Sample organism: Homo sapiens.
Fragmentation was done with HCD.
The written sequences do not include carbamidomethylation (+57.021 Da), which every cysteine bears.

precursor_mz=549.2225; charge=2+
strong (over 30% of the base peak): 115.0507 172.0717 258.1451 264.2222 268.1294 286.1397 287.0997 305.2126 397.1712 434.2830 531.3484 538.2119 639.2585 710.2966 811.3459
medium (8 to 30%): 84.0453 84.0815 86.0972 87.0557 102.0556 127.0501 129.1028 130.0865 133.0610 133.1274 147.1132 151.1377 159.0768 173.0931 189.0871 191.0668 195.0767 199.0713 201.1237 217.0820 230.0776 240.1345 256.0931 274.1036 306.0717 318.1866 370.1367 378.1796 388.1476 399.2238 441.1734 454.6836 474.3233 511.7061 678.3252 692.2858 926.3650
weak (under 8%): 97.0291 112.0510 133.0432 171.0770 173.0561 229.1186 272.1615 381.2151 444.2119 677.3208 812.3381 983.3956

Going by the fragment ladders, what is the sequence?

The precursor's neutral mass is 1096.430 Da, given m/z 549.2225 and charge 2+.

y fragments, read from the C-terminus, starting with one water and one proton (19.018):
y1 147.1132: +128.0954 = K
y3 378.1796: +231.0664 = a gap that could be A + C(+57.02)
y4 538.2119: +160.0323 = C(+57.02)
y5 639.2585: +101.0466 = T
y6 710.2966: +71.0381 = A
y7 811.3459: +101.0493 = T
y8 926.3650: +115.0191 = D
y9 983.3956: +57.0306 = G
From the final y ion to the whole peptide (MH+): 114.04 = possibly N, or G + G

From a start of one proton (1.007), the b ions read from the N-terminal end:
b ion 115.0507: +114.0434 = possibly N, or G + G
b ion 172.0717: +57.0210 = G
b ion 287.0997: +115.0280 = D
b ion 388.1476: +101.0479 = T

Reading, N- to C-terminus: (114.0434 Da)GDTATC(231.0664 Da)K (unresolved stretches are given as masses).

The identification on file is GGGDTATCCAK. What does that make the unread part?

114.0434 = GG (calculated 114.043)
231.0664 = C[+57.0215]A (calculated 231.068)
The peptide's calculated mass is 1096.428 Da.

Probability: 99%
Matched peaks: K-NH3 immonium (84.0815), a2 (87.0557), b2 (115.0507), y1-H2O (129.1028), y1-NH3 (130.0865), C(cam) immonium (133.0432), y1 (147.1132), b3 (172.0717), int GD (173.0561), int TA (173.0931), int DT-CO (189.0871), int DT-H2O (199.0713), y2-NH3 (201.1237), int DT (217.0820), int GGD (230.0776), int GDT-H2O (256.0931), int GDT (274.1036), b4 (287.0997), b5-H2O (370.1367), y3 (378.1796), b5 (388.1476), y7-H2O++ (397.1712), b6-H2O (441.1734), y8-H2O++ (454.6836), y10-H2O++ (511.7061), y4 (538.2119), y5 (639.2585), y6-H2O (692.2858), y6 (710.2966), y7 (811.3459), y8 (926.3650), y9 (983.3956)